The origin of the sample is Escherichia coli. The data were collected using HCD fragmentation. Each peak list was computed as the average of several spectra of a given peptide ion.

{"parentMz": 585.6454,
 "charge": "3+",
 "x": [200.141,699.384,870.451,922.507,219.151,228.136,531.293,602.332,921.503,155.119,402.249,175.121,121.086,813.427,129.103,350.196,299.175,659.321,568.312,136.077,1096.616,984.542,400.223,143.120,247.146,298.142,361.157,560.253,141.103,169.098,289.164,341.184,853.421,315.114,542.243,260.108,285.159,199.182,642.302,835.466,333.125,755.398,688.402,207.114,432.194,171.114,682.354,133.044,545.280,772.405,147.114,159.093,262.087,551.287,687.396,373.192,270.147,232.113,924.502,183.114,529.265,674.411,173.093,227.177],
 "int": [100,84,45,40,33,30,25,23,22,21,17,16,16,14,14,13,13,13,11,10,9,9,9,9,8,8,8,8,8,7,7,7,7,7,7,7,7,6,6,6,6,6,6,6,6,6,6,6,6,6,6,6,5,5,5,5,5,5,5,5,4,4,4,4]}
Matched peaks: imm. C(cam) = 133.04, PA-CO internal = 141.10, LG-CO internal = 143.12, PA internal = 169.10, LG internal = 171.11, AT internal = 173.09, y1 = 175.12, LL-CO internal = 199.18, a2 = 200.14, LL internal = 227.18, b2 = 228.14, C[Carbamidomethyl]V-CO internal = 232.11, C[Carbamidomethyl]V internal = 260.11, TC[Carbamidomethyl] internal = 262.09, LGN internal = 285.16, y2 = 289.16, PAE internal = 298.14, b3 = 299.18, ATC[Carbamidomethyl]-H2O internal = 315.11, ATC[Carbamidomethyl] internal = 333.13, y6(2+) = 350.20, TC[Carbamidomethyl]V internal = 361.16, C[Carbamidomethyl]VL internal = 373.19, b4 = 400.22, y3 = 402.25, ATC[Carbamidomethyl]V internal = 432.19, y4 = 531.29, b5-H2O = 542.24, b5 = 560.25, y5 = 602.33, b6 = 659.32, y6-NH3 = 682.35, y6 = 699.38, y14-H2O(2+) = 755.40, b7 = 772.41, y7 = 813.43, y8-NH3 = 853.42, y8 = 870.45, b9-H2O = 924.50, y10 = 1096.62
Possible identities:
1. [Carbamidomethyl]-GIATC[Carbamidomethyl]VLLGNPAEINR (prob. 99%)
PTMs: carbamidomethylation on the N-terminus and carbamidomethylation on C5
Elemental formula: C74H127N23O24S
Protein's organism: Escherichia coli
Residues whose order the peaks leave open: G1-I2